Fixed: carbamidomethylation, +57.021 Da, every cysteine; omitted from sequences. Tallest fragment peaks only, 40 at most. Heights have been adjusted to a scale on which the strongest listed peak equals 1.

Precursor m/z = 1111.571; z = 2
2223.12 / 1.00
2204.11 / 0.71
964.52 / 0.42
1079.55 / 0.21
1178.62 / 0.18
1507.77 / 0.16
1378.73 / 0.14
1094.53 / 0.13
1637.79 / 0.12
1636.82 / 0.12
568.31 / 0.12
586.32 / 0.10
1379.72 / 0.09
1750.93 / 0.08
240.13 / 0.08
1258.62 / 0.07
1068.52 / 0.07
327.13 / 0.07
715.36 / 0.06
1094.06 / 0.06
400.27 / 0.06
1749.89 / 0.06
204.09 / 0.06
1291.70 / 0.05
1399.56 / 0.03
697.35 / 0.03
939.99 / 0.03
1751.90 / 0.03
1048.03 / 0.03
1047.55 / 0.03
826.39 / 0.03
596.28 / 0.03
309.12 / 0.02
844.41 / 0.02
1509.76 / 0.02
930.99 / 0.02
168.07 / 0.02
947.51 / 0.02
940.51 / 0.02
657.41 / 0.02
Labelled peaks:
ion	m/z
b3-18	327.13
y3	400.27
b5-18	568.31
b5	586.32
y6	657.41
b6-18	697.35
b6	715.36
b7-18	826.39
b7	844.41
y17-17(2+)	930.99
y9	964.52
y10	1079.55
y11	1178.62
b11	1258.62
y12	1291.70
y13	1378.73
y14	1507.77
y15	1636.82
y16	1749.89
Best candidate: ESQKLEESLVDGSYGSIRPK 0.99
PTMs: none | Backbone bonds with an ion: 10 of 19 | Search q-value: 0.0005 | Protein match: CEP250 coiled coil domain-containing protein (NEMVEDRAFT_v1g165346, A7S1K9) | Observed mass: 2221.127 Da

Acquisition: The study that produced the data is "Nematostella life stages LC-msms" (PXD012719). Sample organism: Nematostella vectensis. Digestion: trypsin. For these measurements the instrument was Q Exactive. The peak lists were processed by MaxQuant, which moves fragments of known charge to their 1+ m/z.